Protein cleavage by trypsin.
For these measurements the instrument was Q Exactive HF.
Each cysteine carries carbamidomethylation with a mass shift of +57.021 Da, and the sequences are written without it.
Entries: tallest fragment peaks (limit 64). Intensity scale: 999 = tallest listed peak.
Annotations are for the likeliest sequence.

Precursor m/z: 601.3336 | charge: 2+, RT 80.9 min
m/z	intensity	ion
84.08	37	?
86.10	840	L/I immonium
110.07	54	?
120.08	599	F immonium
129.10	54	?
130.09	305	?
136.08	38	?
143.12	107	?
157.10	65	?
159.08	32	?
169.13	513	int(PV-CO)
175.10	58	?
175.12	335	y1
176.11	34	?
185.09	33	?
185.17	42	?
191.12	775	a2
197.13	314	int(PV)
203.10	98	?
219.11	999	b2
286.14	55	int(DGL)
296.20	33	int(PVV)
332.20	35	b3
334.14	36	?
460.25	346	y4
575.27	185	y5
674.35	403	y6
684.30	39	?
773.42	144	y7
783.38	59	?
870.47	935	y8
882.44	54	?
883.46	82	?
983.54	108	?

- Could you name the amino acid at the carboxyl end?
  That is arginine (R).

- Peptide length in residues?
  Its length is 11 residues.

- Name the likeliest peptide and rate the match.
  AFLPVVDGLDR
Conf.: firm
Other contenders: -